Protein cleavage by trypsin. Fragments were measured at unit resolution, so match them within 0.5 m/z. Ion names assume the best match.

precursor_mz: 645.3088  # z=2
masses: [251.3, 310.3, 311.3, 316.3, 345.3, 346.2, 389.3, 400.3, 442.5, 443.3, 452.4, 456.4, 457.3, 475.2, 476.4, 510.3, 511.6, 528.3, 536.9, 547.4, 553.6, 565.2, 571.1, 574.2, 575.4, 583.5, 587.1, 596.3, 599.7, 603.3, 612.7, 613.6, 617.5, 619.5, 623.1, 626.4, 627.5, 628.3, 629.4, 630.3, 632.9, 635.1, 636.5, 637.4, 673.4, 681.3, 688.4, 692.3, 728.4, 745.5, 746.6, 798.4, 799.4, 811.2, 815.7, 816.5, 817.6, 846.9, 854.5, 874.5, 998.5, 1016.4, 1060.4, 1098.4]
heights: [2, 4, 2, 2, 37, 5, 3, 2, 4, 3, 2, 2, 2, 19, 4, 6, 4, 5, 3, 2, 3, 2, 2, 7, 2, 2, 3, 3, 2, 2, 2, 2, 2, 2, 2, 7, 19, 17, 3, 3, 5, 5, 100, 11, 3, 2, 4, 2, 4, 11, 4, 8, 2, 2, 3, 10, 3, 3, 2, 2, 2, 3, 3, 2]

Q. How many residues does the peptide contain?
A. Number of residues: 12.

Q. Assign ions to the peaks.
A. 345.3 (b3); 475.2 (y4); 476.4 (y4 isotope); 528.3 (b5-NH3); 636.5 (prec-H2O++); 728.4 (y7-NH3); 745.5 (y7); 746.6 (y7 isotope); 798.4 (b8-NH3 or y8-H2O); 816.5 (y8); 817.6 (y8 isotope); 998.5 (b10-H2O); 1016.4 (b10); 1060.4 (y10); 1098.4 (b11-NH3)

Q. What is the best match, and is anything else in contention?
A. QTDEAGNVSNVR
Certainty: secure, 99%

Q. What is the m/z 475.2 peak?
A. Peak at m/z 475.2, assigned y4: the last 4 residues (SNVR), charge 1+.